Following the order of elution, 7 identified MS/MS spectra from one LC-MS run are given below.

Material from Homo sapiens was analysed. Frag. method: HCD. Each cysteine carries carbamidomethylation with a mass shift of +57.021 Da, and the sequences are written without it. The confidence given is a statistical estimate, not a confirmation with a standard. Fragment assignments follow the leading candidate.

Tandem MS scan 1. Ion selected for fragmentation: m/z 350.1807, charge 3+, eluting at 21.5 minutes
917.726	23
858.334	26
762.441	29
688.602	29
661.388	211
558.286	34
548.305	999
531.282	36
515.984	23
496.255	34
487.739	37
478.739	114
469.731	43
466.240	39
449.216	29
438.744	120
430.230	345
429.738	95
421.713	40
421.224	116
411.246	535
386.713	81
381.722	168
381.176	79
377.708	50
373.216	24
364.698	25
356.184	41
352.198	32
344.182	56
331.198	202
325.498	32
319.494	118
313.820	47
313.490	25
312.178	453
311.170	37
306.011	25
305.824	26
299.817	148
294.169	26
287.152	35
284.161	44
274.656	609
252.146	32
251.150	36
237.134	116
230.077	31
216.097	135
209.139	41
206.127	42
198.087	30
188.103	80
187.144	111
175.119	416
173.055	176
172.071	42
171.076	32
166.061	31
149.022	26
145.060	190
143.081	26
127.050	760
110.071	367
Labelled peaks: 175.119 y1 +R | 312.178 y2 +H | 411.246 y3 +V | 206.127 y3++ | 548.305 y4 +H | 274.656 y4++ | 661.388 y5 +I | 331.198 y5++ | 762.441 y6 +T | 381.722 y6++ | 438.744 y7++ +N | 496.255 y8++ +N[Deamidated] | 173.055 b2 +GN[Deamidated] | 294.169 y2-H2O | 531.282 y4-NH3 | 429.738 y7-H2O++ | 430.230 y7-NH3++ | 487.739 y8-NH3++ | 145.060 a2 | 188.103 internal NT-CO | 198.087 internal NT-H2O | 209.139 internal HV-CO | 216.097 internal NT | 230.077 internal N[Deamidated]N | 237.134 internal HV | 251.150 internal IH | 352.198 internal TIH | 466.240 internal NTIH | 110.071 Imm-H
Match: GN[Deamidated]NTIHVHR (firm, 98%)

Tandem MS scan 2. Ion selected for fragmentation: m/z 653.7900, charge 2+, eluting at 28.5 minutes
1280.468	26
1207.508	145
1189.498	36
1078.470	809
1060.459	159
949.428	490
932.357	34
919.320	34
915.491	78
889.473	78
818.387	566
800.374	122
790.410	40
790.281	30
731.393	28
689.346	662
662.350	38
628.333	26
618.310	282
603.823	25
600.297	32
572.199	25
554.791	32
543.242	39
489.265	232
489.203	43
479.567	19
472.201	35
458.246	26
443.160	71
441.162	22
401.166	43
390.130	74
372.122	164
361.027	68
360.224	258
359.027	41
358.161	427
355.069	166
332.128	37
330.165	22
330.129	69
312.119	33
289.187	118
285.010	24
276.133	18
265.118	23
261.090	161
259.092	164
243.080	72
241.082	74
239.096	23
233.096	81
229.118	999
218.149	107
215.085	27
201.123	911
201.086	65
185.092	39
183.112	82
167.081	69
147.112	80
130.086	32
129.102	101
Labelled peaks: 147.112 y1 +K | 218.149 y2 +A | 289.187 y3 +A | 360.224 y4 +A | 489.265 y5 +E | 618.310 y6 +E | 689.346 y7 +A | 818.387 y8 +E | 949.428 y9 +M | 1078.470 y10 +E | 1207.508 y11 +E | 229.118 b2 +VE | 358.161 b3 +E | 489.203 b4 +M | 129.102 y1-H2O | 130.086 y1-NH3 | 600.297 y6-H2O | 800.374 y8-H2O | 1060.459 y10-H2O | 1189.498 y11-H2O | 201.123 a2 | 330.165 a3 | 201.086 internal EA | 233.096 internal EM-CO | 241.082 internal EE-H2O | 243.080 internal EM-H2O | 259.092 internal EE | 261.090 internal EM | 312.119 internal EAE-H2O | 330.129 internal EAE | 332.128 internal MEA | 372.122 internal EEM-H2O | 390.130 internal EEM | 401.166 internal AEEA
Match: VEEMEAEEAAAK (good, 90%)

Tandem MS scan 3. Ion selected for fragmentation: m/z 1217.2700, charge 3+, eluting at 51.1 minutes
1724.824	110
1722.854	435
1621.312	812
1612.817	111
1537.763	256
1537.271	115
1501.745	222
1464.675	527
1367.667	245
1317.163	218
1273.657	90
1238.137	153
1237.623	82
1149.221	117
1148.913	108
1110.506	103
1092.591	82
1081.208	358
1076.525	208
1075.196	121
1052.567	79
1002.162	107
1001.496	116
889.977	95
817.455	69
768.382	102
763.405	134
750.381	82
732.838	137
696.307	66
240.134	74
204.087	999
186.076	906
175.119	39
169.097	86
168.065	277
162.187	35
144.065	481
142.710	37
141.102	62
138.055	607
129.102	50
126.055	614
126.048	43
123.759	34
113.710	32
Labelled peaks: 175.119 y1 +R | 696.307 y5 | 1110.506 y9 | 1464.675 y12 +PQE | 732.838 y12++ | 1237.623 y22++ | 1501.745 y28++ | 1537.271 y29++ +A | 1621.312 y31++ +AP | 1273.657 b14 | 1612.817 y31-NH3++ | 240.134 internal APA | 1537.763 y29++ isotope
Match: [Acetyl]-PTAPAPAPTATSAPVKPGPALSYPQEEATLNEMFR (good, 90%)

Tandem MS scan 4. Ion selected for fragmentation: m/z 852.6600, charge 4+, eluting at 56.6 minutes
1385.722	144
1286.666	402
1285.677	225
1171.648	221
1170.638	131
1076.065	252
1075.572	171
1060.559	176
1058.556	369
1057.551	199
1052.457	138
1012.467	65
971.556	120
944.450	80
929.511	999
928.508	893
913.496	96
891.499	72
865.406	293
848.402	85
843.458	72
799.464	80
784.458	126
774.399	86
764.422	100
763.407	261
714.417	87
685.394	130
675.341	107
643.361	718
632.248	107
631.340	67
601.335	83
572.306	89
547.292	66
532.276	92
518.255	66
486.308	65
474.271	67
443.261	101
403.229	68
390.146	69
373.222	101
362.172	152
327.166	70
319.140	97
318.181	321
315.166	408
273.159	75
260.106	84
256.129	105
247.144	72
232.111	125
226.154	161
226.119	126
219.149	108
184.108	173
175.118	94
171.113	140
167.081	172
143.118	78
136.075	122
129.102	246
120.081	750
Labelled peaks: 315.166 y3 +PQA | 443.261 y4 +K | 572.306 y5 +E | 685.394 y6 +I | 784.458 y7 +V | 913.496 y8 +E | 1060.559 y9 +F | 643.361 y11++ +PK | 1075.572 y18++ | 260.106 b2 +QM | 1170.638 y10-H2O | 1171.648 y10-NH3 | 390.146 b3-NH3 | 632.248 b6-NH3 | 1052.457 b18-H2O++ | 232.111 a2 | 319.140 internal FGN | 373.222 internal PKF | 474.271 internal PTFK | 601.335 internal PKFEV | 714.417 internal PKFEVI | 120.081 Imm-F | 1076.065 y18++ isotope
Match: QMFGNADMNTFPTFKFEDPKFEVIEKPQA at M+1 (good, 85%)

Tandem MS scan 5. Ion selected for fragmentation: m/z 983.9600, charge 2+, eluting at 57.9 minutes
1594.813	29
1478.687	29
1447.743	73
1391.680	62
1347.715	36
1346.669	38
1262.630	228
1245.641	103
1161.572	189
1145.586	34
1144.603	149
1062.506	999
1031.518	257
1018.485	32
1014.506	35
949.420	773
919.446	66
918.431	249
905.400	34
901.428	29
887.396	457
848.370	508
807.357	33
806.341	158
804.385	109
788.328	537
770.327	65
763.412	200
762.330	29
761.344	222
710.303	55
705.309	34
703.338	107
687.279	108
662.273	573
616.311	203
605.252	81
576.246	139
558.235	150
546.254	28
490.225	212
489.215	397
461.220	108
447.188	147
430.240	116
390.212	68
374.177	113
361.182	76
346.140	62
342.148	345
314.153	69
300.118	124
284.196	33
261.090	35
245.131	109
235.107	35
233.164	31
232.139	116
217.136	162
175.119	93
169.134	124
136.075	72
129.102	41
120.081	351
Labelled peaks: 175.119 y1 +R | 232.139 y2 +G | 361.182 y3 +E | 490.225 y4 +E | 605.252 y5 +D | 662.273 y6 +G | 761.344 y7 +V | 848.370 y8 +S | 949.420 y9 +T | 1062.506 y10 +I | 1161.572 y11 +V | 1262.630 y12 +T | 1391.680 y13 +E | 1478.687 y14 +S | 342.148 b3 +[Gln->pyro-Glu]-QMV | 489.215 b4 +F | 576.246 b5 +S | 806.341 b7 +ET | 905.400 b8 +V | 1018.485 b9 +I | 804.385 y15-H2O++ | 919.446 y17-H2O++ | 558.235 b5-H2O | 687.279 b6-H2O | 788.328 b7-H2O | 887.396 b8-H2O | 314.153 a3 | 461.220 a4 | 235.107 internal FS | 120.081 Imm-F
Match: [Gln->pyro-Glu]-QMVFSETVITSVGDEEGR (firm, 99%)

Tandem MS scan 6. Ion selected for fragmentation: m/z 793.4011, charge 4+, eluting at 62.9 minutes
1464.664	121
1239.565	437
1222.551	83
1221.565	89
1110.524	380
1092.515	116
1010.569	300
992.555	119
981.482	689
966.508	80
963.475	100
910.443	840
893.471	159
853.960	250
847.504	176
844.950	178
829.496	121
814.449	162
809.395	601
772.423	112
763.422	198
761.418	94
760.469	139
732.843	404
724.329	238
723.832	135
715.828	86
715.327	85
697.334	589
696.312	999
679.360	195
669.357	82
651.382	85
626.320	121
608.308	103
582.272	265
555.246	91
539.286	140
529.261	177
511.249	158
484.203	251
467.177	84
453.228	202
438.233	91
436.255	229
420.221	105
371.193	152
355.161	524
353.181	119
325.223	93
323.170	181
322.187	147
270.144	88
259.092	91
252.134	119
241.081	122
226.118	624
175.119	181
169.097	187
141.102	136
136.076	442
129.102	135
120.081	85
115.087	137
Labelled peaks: 175.119 y1 +R | 322.187 y2 +F | 453.228 y3 +M | 582.272 y4 +E | 696.312 y5 +N | 809.395 y6 +L | 910.443 y7 +T | 981.482 y8 +A | 1110.524 y9 +E | 1239.565 y10 +E | 1464.664 y12 +PQ | 732.843 y12++ | 169.097 b2 +PA | 438.233 b5 +PTA | 539.286 b6 +T | 893.471 b10 | 772.423 b17++ | 853.960 b18++ +Y | 966.508 b20++ +PQ | 963.475 y8-H2O | 1092.515 y9-H2O | 1221.565 y10-H2O | 723.832 y12-H2O++ | 724.329 y12-NH3++ | 420.221 b5-H2O | 608.308 b7-H2O | 763.422 b17-H2O++ | 844.950 b18-H2O++ | 141.102 a2 | 226.118 internal PQ | 241.081 internal EE-H2O | 252.134 internal PGP | 259.092 internal EE | 270.144 internal APT | 323.170 internal PGPA | 325.223 internal PVK | 355.161 internal PQE | 371.193 internal PTAT | 436.255 internal PGPAL | 484.203 internal PQEE | 529.261 internal PTATSA | 120.081 Imm-F | 136.076 Imm-Y
Match: PAPTATSAPVKPGPALSYPQEEATLNEMFR (firm, 99%)

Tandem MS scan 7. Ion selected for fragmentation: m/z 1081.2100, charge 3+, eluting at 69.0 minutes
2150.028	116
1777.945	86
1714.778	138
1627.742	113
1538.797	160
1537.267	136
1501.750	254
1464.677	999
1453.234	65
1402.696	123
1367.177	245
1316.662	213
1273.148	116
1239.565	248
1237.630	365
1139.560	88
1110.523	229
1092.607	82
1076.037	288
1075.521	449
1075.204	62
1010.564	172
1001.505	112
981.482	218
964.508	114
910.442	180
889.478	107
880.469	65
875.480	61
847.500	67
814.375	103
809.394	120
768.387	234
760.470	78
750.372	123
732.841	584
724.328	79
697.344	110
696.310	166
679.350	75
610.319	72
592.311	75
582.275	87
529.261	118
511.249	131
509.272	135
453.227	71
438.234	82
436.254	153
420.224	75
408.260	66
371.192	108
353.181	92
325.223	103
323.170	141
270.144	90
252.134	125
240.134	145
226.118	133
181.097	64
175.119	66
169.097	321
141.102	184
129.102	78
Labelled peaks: 175.119 y1 +R | 453.227 y3 +MF | 582.275 y4 +E | 696.310 y5 +N | 809.394 y6 +L | 910.442 y7 +T | 981.482 y8 +A | 1110.523 y9 +E | 1239.565 y10 +E | 1464.677 y12 +PQ | 732.841 y12++ | 1627.742 y13 +Y | 814.375 y13++ | 1714.778 y14 +S | 2150.028 y19 | 1075.521 y19++ | 1139.560 y20++ +K | 1237.630 y22++ +PV | 1273.148 y23++ +A | 1316.662 y24++ +S | 1367.177 y25++ +T | 1402.696 y26++ +A | 1453.234 y27++ +T | 1501.750 y28++ +P | 1001.505 y28+++ | 1537.267 y29++ +A | 169.097 b2 +AP | 240.134 b3 +A | 438.234 b5 +PT | 509.272 b6 +A | 610.319 b7 +T | 697.344 b8 +S | 768.387 b9 +A | 964.508 b11 +PV | 1092.607 b12 +K | 1777.945 b19 | 889.478 b19++ | 724.328 y12-NH3++ | 420.224 b5-H2O | 592.311 b7-H2O | 750.372 b9-H2O | 880.469 b19-H2O++ | 141.102 a2 | 1075.204 precursor-H2O+++ | 226.118 internal PQ | 252.134 internal PGP | 270.144 internal APT | 323.170 internal PGPA | 325.223 internal PVK | 371.192 internal PTAT | 436.254 internal PGPAL | 529.261 internal PTATSA
Match: APAPTATSAPVKPGPALSYPQEEATLNEMFR (firm, 99%)